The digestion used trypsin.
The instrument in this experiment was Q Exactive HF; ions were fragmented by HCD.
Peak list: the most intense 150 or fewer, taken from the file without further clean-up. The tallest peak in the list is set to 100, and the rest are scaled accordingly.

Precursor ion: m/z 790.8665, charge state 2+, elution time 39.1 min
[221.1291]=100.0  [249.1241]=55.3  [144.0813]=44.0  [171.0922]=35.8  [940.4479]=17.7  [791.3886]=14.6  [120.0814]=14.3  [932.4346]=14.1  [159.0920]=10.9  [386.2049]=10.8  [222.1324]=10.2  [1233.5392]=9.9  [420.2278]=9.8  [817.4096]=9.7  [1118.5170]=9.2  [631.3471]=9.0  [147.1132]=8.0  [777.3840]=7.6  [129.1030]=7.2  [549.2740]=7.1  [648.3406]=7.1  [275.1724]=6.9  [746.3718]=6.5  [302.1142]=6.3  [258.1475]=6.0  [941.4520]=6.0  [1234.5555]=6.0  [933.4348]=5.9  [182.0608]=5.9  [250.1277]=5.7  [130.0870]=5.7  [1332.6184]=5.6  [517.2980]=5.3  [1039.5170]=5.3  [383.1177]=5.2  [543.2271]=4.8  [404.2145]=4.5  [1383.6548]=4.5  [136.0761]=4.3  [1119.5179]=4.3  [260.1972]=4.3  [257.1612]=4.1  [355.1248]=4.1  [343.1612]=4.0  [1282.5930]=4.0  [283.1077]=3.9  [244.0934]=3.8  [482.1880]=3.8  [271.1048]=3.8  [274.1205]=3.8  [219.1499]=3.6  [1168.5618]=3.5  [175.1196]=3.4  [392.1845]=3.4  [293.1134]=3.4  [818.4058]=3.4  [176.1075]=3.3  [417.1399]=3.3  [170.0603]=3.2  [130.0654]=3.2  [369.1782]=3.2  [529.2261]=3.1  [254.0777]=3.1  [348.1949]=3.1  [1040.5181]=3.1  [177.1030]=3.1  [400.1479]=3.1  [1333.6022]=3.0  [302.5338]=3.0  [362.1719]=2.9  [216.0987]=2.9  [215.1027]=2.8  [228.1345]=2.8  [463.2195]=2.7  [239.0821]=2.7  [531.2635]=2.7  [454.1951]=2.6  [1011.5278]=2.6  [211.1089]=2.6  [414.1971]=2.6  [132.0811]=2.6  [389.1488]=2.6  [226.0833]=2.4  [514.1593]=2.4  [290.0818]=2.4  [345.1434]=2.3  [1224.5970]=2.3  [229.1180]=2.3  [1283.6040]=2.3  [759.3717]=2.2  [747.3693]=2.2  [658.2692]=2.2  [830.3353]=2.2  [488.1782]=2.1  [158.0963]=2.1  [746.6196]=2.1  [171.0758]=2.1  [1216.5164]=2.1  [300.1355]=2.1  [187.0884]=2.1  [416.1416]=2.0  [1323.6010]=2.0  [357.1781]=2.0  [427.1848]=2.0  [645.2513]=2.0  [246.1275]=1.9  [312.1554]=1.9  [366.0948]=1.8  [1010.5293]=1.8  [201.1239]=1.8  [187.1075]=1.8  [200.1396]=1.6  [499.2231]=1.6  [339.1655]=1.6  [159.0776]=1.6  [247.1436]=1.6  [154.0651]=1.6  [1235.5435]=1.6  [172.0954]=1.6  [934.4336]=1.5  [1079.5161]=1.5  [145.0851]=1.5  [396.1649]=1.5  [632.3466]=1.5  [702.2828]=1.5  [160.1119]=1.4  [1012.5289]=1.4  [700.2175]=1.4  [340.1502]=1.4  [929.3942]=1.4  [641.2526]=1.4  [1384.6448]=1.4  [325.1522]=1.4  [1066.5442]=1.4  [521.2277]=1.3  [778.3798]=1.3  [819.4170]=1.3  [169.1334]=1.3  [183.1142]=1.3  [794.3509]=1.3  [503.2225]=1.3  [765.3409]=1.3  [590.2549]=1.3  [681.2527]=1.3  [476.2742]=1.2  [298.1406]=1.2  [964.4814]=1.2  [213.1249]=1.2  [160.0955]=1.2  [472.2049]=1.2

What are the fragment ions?
y1 (147.11) | y2 (275.17) | y3 (404.21) | y4 (517.30) | y5 (631.35) | y6 (746.37) | y7 (817.41) | y8 (932.43) | y9 (1118.52) | y10 (1233.54) | y11 (1332.62) | b2 (249.12) | b3 (348.19) | b4 (463.22) | y1-H2O (129.10) | y1-NH3 (130.09) | y2-H2O (257.16) | y2-NH3 (258.15) | y3-H2O (386.20) | y10-NH3 (1216.52) | a2 (221.13) | internal VD-CO (187.11) | internal NL-CO (200.14) | internal VD (215.10) | internal FV-CO (219.15) | internal NL (228.13) | internal FV (247.14) | internal DW-CO (274.12) | internal DW (302.11) | internal NLE-H2O (339.17) | internal DNL (343.16) | internal NLE (357.18) | internal FVD (362.17) | internal ADNL (414.20) | internal DADN (416.14) | internal DWD (417.14) | internal DNLE (472.20) | internal DWDA (488.18) | imm F (120.08) | imm W (159.09) | imm W 13C (160.10) | a2 13C (222.13) | b2 13C (250.13) | y5 13C (632.35) | y6 13C (747.37) | y7 13C (818.41) | y8 13C (933.43) | y8 13C2 (934.43) | y9 13C (1119.52)

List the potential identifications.
TFVDWDADNLEQK [99%]

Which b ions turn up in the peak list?
b2, b3 and b4.

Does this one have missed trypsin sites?
No site was missed.

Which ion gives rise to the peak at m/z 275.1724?
The signal at m/z 275.1724 is annotated y2: the last 2 residues (QK), charge 1+.